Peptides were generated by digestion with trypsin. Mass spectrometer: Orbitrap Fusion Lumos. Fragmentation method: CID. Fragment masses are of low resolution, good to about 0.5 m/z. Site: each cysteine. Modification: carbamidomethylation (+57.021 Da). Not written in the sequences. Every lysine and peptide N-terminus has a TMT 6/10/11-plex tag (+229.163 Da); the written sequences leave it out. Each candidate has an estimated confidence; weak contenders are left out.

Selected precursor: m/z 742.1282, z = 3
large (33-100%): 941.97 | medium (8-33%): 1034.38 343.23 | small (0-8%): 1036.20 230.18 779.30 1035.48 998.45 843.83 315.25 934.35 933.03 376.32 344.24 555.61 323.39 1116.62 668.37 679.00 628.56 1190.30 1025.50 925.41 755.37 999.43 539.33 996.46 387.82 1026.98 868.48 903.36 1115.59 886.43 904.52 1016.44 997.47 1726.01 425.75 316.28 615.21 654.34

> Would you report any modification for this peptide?
Negative.

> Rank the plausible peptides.
1. LPVESIQIVLEELRK, probability 99%

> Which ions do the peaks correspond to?
376.32 -> y1, 779.30 -> y11^2, 843.83 -> y12^2, 941.97 -> y14^2, 343.23 -> b1, 555.61 -> b8^2, 998.45 -> y6-H2O, 315.25 -> a1, 999.43 -> y6-H2O isotope

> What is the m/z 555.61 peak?
m/z 555.61 is due to b8^2, that is, the first 8 residues (LPVESIQI), charge 2+.

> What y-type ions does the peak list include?
y1, y11, y12 and y14.

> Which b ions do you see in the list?
b1 and b8.

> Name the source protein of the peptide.
Vacuolar protein-sorting-associated protein 25 (Vps25, Q9CQ80), residues 69 to 83.